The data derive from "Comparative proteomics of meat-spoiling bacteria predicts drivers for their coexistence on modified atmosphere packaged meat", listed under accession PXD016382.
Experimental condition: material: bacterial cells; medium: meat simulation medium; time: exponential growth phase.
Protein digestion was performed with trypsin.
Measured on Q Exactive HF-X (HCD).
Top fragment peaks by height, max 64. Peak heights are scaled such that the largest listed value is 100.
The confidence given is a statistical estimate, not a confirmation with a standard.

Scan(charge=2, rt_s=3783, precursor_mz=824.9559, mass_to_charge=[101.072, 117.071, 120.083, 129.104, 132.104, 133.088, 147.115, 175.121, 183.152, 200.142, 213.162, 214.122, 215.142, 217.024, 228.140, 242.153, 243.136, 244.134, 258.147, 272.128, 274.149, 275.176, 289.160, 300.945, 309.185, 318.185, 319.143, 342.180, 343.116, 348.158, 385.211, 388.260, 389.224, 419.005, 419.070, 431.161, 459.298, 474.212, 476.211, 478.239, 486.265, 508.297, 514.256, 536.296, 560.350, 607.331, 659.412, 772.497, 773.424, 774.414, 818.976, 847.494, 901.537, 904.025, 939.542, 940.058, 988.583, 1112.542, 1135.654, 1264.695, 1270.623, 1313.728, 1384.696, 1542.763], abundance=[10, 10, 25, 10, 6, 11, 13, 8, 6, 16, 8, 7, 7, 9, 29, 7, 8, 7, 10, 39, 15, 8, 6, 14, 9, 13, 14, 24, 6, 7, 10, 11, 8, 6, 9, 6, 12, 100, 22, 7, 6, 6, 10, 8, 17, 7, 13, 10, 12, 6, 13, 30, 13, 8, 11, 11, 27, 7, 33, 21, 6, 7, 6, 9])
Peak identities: 147.12 y1 | 275.18 y2 | 388.26 y3 | 459.30 y4 | 560.35 y5 | 659.41 y6 | 772.50 y7 | 901.54 y8 | 988.58 y9 | 1135.65 y10 | 1264.70 y11 | 272.13 b3 | 385.21 b4 | 514.26 b5 | 129.10 y1-H2O | 258.15 y2-NH3 | 244.13 a3 | 486.27 a5 | 101.07 immonium Q | 120.08 immonium F
Putative peptide: GDVLEFSELVTAIQK
P(correct): 99%
PTMs: none | Elemental formula: C74H121N17O25 | Mass error: +15.3 ppm | Bond coverage: 12 of 14 | Observed mass: 1647.897 Da